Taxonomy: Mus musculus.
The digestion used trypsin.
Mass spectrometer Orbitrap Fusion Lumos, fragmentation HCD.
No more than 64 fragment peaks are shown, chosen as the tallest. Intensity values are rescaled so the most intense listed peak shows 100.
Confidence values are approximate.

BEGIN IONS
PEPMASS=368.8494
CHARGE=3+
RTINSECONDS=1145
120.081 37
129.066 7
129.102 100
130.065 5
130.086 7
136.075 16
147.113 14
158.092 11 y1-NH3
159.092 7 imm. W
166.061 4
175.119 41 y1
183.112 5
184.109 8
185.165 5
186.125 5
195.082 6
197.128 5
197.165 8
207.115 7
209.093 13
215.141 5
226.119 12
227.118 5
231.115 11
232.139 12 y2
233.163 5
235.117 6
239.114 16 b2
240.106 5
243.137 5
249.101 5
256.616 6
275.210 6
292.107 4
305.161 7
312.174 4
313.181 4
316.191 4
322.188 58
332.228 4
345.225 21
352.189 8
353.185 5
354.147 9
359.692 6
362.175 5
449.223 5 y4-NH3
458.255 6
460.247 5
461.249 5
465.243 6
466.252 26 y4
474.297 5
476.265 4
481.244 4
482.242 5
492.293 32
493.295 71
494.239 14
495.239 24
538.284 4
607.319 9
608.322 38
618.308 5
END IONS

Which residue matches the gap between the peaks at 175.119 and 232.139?
The two peaks differ by 57.020; this matches glycine (G), residue mass 57.021.

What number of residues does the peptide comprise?
9 residues in total.

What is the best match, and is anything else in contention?
HTDWVPHGR (prob. 85%)

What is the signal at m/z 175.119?
Peak m/z 175.119 -> y1: the last residue (R), charge 1+.

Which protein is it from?
Murinoglobulin-2 (Mug2, P28666), residues 645 to 653.

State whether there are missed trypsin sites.
The peptide contains none.

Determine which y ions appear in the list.
y1, y2 and y4.